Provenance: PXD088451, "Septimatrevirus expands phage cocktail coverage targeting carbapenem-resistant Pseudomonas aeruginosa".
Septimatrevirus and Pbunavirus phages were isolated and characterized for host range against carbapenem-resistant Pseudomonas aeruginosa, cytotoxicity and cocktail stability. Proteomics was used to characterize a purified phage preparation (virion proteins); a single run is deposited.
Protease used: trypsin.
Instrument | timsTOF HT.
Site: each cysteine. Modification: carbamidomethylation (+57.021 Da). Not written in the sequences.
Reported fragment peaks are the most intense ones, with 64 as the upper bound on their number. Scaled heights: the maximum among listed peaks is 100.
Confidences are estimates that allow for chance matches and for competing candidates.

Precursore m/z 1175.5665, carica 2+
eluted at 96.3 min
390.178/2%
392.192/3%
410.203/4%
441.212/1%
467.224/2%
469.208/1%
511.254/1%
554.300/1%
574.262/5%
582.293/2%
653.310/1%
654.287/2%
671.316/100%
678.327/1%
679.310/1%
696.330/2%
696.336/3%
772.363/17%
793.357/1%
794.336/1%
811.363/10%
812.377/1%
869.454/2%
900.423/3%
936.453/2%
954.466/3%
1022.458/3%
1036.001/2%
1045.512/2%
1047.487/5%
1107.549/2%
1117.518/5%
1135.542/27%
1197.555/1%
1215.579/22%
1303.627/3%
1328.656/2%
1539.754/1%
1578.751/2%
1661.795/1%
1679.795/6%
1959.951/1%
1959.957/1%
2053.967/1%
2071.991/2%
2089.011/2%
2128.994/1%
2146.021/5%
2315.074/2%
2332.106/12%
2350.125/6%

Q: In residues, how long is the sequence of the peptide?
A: Length: 21 residues.

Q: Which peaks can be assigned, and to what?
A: 671.316 is y6, 1135.542 is b10, 1215.579 is y11, 772.363 is y7, 811.363 is b7, 1679.795 is b15, 2350.125 is precursor, 1047.487 is y9, 2146.021 is b20, 574.262 is y5, 410.203 is int(PPSQ), 900.423 is y8, 1022.458 is b9, 1303.627 is b12, 696.336 is b6, 2089.011 is b19, 1578.751 is b14, 390.178 is y3, 582.293 is b5, 2071.991 is b19-NH3, 1328.656 is y12, 467.224 is int(PPSQG), 1107.549 is a10, 654.287 is y6-NH3, 679.310 is b6-NH3, 469.208 is b4, 794.336 is b7-NH3, 1539.754 is y14, 441.212 is a4, 554.300 is a5, 1661.795 is b15-H2O, 653.310 is y6-H2O, 793.357 is b7-H2O, 678.327 is b6-H2O, 2128.994 is b20-NH3

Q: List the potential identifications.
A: TYGFLNDPNLPAFQTPPSQGW
Probability correct: 99%
Lower-ranked matches: nothing close

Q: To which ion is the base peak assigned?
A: The peak at m/z 671.316 is y6: the last 6 residues (PPSQGW), charge 1+.

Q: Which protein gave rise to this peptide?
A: Capsid and scaffold protein (A0A6M4B771, Pseudomonas phage), residues 207 to 227.